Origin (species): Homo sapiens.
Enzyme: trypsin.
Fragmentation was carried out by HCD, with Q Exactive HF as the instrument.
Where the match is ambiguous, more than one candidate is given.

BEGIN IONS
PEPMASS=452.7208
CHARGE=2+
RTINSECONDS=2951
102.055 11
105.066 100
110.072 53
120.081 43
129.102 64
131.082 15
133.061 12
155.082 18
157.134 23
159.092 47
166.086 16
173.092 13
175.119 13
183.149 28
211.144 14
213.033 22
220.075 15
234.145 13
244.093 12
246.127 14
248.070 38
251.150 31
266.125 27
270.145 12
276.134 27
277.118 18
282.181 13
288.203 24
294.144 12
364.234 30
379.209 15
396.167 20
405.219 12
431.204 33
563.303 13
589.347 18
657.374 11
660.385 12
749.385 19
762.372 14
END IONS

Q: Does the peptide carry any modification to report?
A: Yep: carbamidomethylation on C2.

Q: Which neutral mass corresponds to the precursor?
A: Evaluating 2 × (m/z − 1.00728) gives 903.427 Da.

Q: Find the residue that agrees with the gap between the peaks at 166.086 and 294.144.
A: It works out to 128.058, which fits glutamine (Q) (residue mass 128.059).

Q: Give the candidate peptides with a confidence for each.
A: SC(+57.02)LLHQF (confidence 0.95)

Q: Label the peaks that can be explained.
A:
166.086,y1
294.144,y2
431.204,y3
657.374,y5
248.070,b2
276.134,y2-18
277.118,y2-17
220.075,a2
364.234,int(LLH)
379.209,int(LHQ)
110.072,imm H
120.081,imm F